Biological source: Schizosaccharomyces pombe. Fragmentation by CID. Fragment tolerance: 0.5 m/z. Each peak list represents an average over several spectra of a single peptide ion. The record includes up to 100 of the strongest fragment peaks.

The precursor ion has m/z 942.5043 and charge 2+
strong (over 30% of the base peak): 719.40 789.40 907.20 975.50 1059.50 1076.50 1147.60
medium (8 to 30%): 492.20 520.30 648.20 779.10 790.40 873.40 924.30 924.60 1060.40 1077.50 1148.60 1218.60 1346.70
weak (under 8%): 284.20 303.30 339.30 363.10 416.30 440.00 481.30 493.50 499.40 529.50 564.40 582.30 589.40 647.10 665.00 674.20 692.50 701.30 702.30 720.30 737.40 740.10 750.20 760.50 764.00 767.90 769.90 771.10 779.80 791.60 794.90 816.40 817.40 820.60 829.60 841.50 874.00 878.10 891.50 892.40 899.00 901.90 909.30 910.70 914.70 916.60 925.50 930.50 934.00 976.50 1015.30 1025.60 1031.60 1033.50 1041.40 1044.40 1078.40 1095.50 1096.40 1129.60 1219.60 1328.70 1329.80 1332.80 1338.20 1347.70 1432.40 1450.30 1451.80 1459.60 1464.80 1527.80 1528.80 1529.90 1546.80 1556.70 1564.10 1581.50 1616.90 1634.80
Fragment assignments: y4 = 416.30; y7 +PYL = 789.40; y8 +W = 975.50; y9 +T = 1076.50; y10 +A = 1147.60; y11 +A = 1218.60; y12 +Q = 1346.70; y14++ +PI = 779.10; y15++ +T = 829.60; y16++ +P = 878.10; b7 = 737.40; b9 +AT = 909.30; b10 +W = 1095.50; y9-NH3 = 1059.50; y10-H2O = 1129.60; b5-H2O = 520.30; b6-H2O = 648.20; b7-H2O = 719.40; b9-H2O = 891.50; b15-H2O = 1634.80; y8 13C = 976.50; y9-NH3 13C = 1060.40; b10 13C = 1096.40; y10 13C = 1148.60; y11 13C = 1219.60; y12 13C = 1347.70
Plausible peptides: {"EPTPIQAATWPYLLAGR": 0.99}
Mods: none
Chemical formula: C88H134N22O24
Calculated monoisotopic mass: 1882.9941 Da
Intensity explained: 61%
Cleavages seen: 10 of 16
Protein match: ATP-dependent RNA helicase dbp3 (dbp3, Q10202)
Taxon: Schizosaccharomyces pombe
Residues the ladder does not order: P4-I5, P11-L13, L14-R17